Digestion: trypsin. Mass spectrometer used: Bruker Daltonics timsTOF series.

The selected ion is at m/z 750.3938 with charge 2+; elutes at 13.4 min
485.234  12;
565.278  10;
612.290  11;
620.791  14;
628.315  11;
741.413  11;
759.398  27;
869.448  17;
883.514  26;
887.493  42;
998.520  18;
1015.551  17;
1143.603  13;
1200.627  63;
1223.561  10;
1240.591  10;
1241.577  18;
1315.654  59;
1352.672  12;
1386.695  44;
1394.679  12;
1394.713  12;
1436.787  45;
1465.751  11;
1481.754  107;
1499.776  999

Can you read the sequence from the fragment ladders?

The precursor is at m/z 750.3938, its charge is 2+, and its neutral mass is 1498.773 Da.

Stepping through the y ions from the C-terminus, beginning from water plus a proton (19.018):
y? 759.398: +740.380 = an open gap
y? 887.493: +128.095 = K
y? 1015.551: +128.058 = Q
y? 1143.603: +128.052 = Q
y? 1200.627: +57.024 = G
y? 1315.654: +115.027 = D
y? 1386.695: +71.041 = A
Spacing between the final y ion and MH+: 113.09 = L/I

b ions in order from the N-terminus, measured from a proton (1.007):
b? 485.234: +484.227 = an open gap
b? 869.448: +384.214 = an open gap
b? 1240.591: +371.143 = an open gap
Between the last b ion and the whole peptide (MH+ - H2O): 241.18 = tentatively K + L/I, order unknown

Joining the ladders at b 869.448 and y 759.398: 128.06 = Q

That gives LADGQQKQ<371.143><241.18>; these steps do not settle the rest. L stands for leucine or isoleucine, which have the same mass.

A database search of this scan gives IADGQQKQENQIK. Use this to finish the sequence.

ENQ weighs 371.144, for the gap of 371.143.
IK weighs 241.179, for the gap of 241.18.
Its calculated mass is 1498.774 Da, and the precursor gives 1498.773.

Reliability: confident, 99%
Ion assignments: 759.398 y6, 887.493 y7, 1015.551 y8, 1143.603 y9, 1200.627 y10, 1315.654 y11, 1386.695 y12, 485.234 b5, 869.448 b8, 1240.591 b11, 998.520 y8-17, 1223.561 b11-17, 612.290 b11-17^2, 1499.776 p